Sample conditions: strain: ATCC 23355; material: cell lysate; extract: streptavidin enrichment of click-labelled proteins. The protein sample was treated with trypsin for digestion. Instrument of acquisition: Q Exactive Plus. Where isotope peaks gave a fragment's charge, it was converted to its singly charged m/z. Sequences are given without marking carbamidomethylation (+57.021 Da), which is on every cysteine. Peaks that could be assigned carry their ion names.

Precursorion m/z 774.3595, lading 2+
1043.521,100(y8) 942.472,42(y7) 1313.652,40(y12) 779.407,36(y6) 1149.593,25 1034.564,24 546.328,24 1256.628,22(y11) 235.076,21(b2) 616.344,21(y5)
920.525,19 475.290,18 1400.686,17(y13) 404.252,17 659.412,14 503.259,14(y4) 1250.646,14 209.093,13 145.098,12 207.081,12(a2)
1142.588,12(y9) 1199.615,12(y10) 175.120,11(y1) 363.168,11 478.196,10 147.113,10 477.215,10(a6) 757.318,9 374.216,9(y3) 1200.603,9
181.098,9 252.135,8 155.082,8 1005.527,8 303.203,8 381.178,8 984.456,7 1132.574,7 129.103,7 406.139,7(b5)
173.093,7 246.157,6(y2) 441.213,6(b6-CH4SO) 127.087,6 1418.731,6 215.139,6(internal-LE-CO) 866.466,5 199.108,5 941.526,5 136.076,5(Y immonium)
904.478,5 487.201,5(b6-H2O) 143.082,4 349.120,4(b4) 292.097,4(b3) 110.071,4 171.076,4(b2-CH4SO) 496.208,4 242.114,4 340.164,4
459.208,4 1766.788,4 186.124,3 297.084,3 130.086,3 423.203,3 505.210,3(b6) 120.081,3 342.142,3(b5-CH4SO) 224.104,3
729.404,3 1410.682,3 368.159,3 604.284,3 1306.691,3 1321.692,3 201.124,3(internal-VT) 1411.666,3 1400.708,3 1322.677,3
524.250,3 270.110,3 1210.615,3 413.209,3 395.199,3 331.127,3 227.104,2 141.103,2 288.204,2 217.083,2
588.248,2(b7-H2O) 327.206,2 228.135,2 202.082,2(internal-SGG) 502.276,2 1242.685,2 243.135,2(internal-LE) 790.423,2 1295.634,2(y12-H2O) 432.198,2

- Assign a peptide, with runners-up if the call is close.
  - M[Oxidation]SGGGVTYYLEQAR | 99%

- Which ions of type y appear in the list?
  y1, y2, y3, y4, y5, y6, y7, y8, y9, y10, y11, y12 and y13.

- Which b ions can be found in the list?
  b2, b3, b4, b5 and b6.